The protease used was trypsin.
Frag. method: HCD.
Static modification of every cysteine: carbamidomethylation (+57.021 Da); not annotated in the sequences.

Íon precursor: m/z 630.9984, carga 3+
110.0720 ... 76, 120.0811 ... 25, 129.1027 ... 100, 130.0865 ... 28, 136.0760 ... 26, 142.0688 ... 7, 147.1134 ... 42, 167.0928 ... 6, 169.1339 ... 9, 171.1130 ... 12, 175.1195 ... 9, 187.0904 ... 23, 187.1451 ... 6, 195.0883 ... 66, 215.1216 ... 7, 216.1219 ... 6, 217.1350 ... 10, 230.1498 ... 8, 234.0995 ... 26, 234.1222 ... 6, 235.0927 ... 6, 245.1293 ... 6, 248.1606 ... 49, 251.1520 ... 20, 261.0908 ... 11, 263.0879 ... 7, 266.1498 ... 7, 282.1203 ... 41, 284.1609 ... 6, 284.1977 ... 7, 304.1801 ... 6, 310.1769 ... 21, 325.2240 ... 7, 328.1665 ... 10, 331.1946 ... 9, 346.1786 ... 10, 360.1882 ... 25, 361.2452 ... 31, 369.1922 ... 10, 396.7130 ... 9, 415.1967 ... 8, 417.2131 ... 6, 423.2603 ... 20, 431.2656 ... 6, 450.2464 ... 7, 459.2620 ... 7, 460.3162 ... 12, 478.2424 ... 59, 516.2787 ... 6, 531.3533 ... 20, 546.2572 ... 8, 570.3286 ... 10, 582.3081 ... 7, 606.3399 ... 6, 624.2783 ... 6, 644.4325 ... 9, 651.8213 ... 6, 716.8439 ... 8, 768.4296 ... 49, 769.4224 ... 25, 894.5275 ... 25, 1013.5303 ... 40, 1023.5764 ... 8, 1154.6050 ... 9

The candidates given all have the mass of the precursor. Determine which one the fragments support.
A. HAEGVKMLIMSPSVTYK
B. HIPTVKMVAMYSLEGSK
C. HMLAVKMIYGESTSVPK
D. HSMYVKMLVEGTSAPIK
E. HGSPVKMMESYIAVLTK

HGSPVKMMESYIAVLTK, labeled E.

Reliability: confident, 99%
Fragment assignments:
147.1134,y1
248.1606,y2
361.2452,y3
460.3162,y4
531.3533,y5
644.4325,y6
894.5275,y8
1023.5764,y9
1154.6050,y10
195.0883,b2
282.1203,b3
478.2424,b5
606.3399,b6
369.1922,b7++
624.2783,b11++
129.1027,y1-H2O
130.0865,y1-NH3
230.1498,y2-H2O
360.1882,b7-H2O++
167.0928,a2
450.2464,a5
171.1130,internal AV
235.0927,internal MM-CO
261.0908,internal ME
263.0879,internal MM
266.1498,internal SPV-H2O
284.1609,internal SPV
284.1977,internal IAV
325.2240,internal PVK
110.0720,Imm-H
136.0760,Imm-Y